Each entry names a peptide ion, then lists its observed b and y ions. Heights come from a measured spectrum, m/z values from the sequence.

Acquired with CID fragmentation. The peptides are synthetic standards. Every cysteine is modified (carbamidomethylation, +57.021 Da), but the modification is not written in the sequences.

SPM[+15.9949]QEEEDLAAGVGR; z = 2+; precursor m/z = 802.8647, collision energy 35
232.140=158 = y2
322.198=14 = y7++
331.209=126 = y3
332.127=36 = b3
388.230=651 = y4
444.233=66 = y9++
459.267=1000 = y5
460.186=303 = b4
530.305=869 = y6
573.275=68 = y11++
589.229=279 = b5
637.305=245 = y12++
643.389=578 = y7
710.822=665 = y13++
718.271=308 = b6
758.416=843 = y8
759.349=807 = y14++
847.314=117 = b7
887.458=451 = y9
962.341=348 = b8
1016.501=788 = y10
1075.425=316 = b9
1145.543=459 = y11
1146.462=469 = b10
1217.499=338 = b11
1273.602=305 = y12
1274.521=212 = b12
1373.589=348 = b13
1420.637=100 = y13
1430.610=81 = b14

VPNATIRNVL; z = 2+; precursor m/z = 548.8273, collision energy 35
197.128=20 = b2
231.170=6 = y2
311.171=17 = b3
345.213=2 = y3
358.227=1 = y6++
376.724=12 = b7++
382.208=43 = b4
393.745=2 = y7++
433.746=252 = b8++
450.767=12 = y8++
483.256=301 = b5
483.280=301 = b9++
499.293=1000 = y9++
501.314=72 = y4
596.340=12 = b6
614.398=86 = y5
715.446=168 = y6
752.441=21 = b7
786.483=100 = y7
866.484=39 = b8
900.526=160 = y8
965.553=13 = b9
997.579=25 = y9

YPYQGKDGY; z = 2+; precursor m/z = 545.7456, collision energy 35
182.081=79 = y1
239.103=92 = y2
261.123=163 = b2
270.127=2 = y5++
334.156=8 = y6++
354.130=81 = y3
369.184=7 = b6++
415.688=181 = y7++
424.187=88 = b3
426.698=73 = b7++
455.209=208 = b8++
464.214=1000 = y8++
482.225=29 = y4
539.246=218 = y5
552.245=29 = b4
609.267=11 = b5
667.305=113 = y6
737.362=177 = b6
830.368=333 = y7
852.389=130 = b7
909.410=61 = b8
927.421=123 = y8

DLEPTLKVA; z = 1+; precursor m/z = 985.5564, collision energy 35
317.218=23 = y3
358.161=14 = b3
430.302=15 = y4
455.214=4 = b4
531.350=4 = y5
556.261=24 = b5
628.403=297 = y6
669.345=266 = b6
757.445=30 = y7
797.440=61 = b7
870.529=119 = y8
896.509=1000 = b8

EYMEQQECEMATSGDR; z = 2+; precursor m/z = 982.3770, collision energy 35
290.146=20 = y2
293.113=30 = b2
347.167=143 = y3
424.154=41 = b3
434.199=547 = y4
535.247=1000 = y5
553.196=54 = b4
606.284=885 = y6
642.253=16 = y11++
681.255=134 = b5
706.282=78 = y12++
737.325=584 = y7
770.804=143 = y13++
809.313=153 = b6
836.324=687 = y14++
866.367=389 = y8
917.856=41 = y15++
938.356=336 = b7
1026.398=789 = y9
1098.387=107 = b8
1155.441=733 = y10
1227.429=181 = b9
1283.499=538 = y11
1358.470=333 = b10
1411.558=475 = y12
1429.507=277 = b11
1530.555=208 = b12
1540.600=154 = y13
1617.587=53 = b13
1671.641=31 = y14
1674.608=9 = b14
1789.635=49 = b15

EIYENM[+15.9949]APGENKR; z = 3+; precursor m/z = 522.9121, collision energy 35
152.111=1 = y2++
175.119=3 = y1
209.132=6 = y3++
243.134=24 = b2
273.653=3 = y4++
302.164=15 = y5++
303.214=1 = y2
350.690=291 = y6++
386.209=241 = y7++
406.197=4 = b3
417.257=2 = y3
459.727=173 = y8++
516.748=446 = y9++
535.240=2 = b4
546.299=1 = y4
581.269=1000 = y10++
603.321=3 = y5
649.283=3 = b5
662.801=723 = y11++
700.374=6 = y6
719.343=2 = y12++
771.411=4 = y7
796.318=1 = b6
867.355=1 = b7

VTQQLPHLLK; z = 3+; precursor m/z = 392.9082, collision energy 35
147.113=54 = y1
187.144=10 = y3++
201.123=294 = b2
260.197=25 = y2
304.200=47 = y5++
329.182=41 = b3
360.742=64 = y6++
373.281=72 = y3
402.722=2 = b7++
424.771=135 = y7++
457.241=46 = b4
459.264=26 = b8++
488.801=876 = y8++
510.340=21 = y4
515.806=32 = b9++
539.324=1000 = y9++
570.325=14 = b5
607.393=111 = y5
667.377=1 = b6
720.477=31 = y6
804.436=1 = b7
848.535=26 = y7
917.520=1 = b8

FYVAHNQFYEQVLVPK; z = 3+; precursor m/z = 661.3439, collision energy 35
244.166=342 = y2
278.197=3 = y5++
309.655=4 = b5++
311.139=88 = b2
342.226=16 = y6++
343.234=299 = y3
406.747=10 = y7++
410.207=36 = b3
430.706=19 = b7++
456.318=129 = y4
481.245=59 = b4
488.279=90 = y8++
504.240=106 = b8++
555.386=115 = y5
561.813=120 = y9++
585.772=99 = b9++
618.303=60 = b5
650.293=181 = b10++
682.864=3 = y11++
683.445=141 = y6
714.323=122 = b11++
732.346=31 = b6
751.394=28 = y12++
763.857=401 = b12++
786.912=79 = y13++
812.488=271 = y7
820.399=827 = b13++
836.446=545 = y14++
860.405=80 = b7
869.933=1000 = b14++
917.978=69 = y15++
918.459=69 = b15++
975.551=166 = y8
1007.473=66 = b8
1122.619=23 = y9
1170.537=28 = b9
1250.678=1 = y10
1299.579=7 = b10
1364.721=1 = y11
1526.706=2 = b12

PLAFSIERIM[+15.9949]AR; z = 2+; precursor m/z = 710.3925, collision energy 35
211.144=91 = b2
246.156=107 = y2
282.181=244 = b3
393.191=176 = y3
396.213=8 = y6++
429.250=248 = b4
496.271=71 = y8++
506.276=362 = y4
516.282=212 = b5
569.805=78 = y9++
587.818=182 = b10++
605.324=159 = y10++
623.337=108 = b11++
629.366=169 = b6
661.866=89 = y11++
662.377=1000 = y5
758.408=535 = b7
791.419=49 = y6
904.503=141 = y7
914.509=212 = b8
991.535=50 = y8
1027.594=362 = b9
1138.604=29 = y9
1174.629=96 = b10
1245.666=311 = b11

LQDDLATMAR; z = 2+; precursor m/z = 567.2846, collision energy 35
175.119=29 = y1
242.150=205 = b2
246.156=51 = y2
275.144=5 = y5++
357.177=83 = b3
377.197=95 = y3
389.200=7 = y7++
446.713=7 = y8++
472.204=85 = b4
478.244=227 = y4
510.743=182 = y9++
549.281=568 = y5
585.288=84 = b5
656.325=91 = b6
662.365=102 = y6
757.373=37 = b7
777.392=145 = y7
888.413=40 = b8
892.419=1000 = y8
959.450=28 = b9
1020.478=21 = y9

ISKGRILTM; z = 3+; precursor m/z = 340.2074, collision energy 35
150.058=195 = y1
165.113=1 = b3++
201.123=34 = b2
251.106=55 = y2
271.674=5 = b5++
317.191=14 = y5++
328.216=51 = b6++
329.218=14 = b3
384.758=106 = b7++
409.749=44 = y7++
435.282=1000 = b8++
453.265=694 = y8++
477.274=1 = y4
542.341=4 = b5
655.425=13 = b6
690.397=3 = y6
768.509=1 = b7
818.492=1 = y7

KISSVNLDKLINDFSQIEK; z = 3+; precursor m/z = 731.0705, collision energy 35
242.186=17 = b2
258.163=16 = b5++
259.153=3 = y4++
276.155=21 = y2
315.184=1 = b6++
329.218=11 = b3
371.727=3 = b7++
376.203=1 = y6++
389.239=24 = y3
416.250=6 = b4
429.240=2 = b8++
490.738=5 = y8++
493.287=7 = b9++
515.319=32 = b5
517.298=14 = y4
547.280=8 = y9++
549.830=50 = b10++
603.822=9 = y10++
604.330=78 = y5
606.372=89 = b11++
629.362=19 = b6
663.393=44 = b12++
667.869=56 = y11++
720.906=75 = b13++
725.383=1 = y12++
742.446=33 = b7
751.398=141 = y6
781.925=14 = y13++
794.441=28 = b14++
837.957=21 = b15++
857.473=127 = b8
866.425=106 = y7
888.481=60 = y15++
901.986=65 = b16++
931.997=104 = y16++
958.528=76 = b17++
975.513=1000 = y17++
980.468=347 = y8
985.568=56 = b9
1023.049=153 = b18++
1032.055=644 = y18++
1093.552=171 = y9
1098.652=17 = b10
1206.636=66 = y10
1211.736=11 = b11
1325.779=1 = b12
1334.731=19 = y11
1440.806=2 = b13
1449.758=8 = y12
1562.842=5 = y13
1587.874=2 = b14
1674.906=6 = b15
1676.885=3 = y14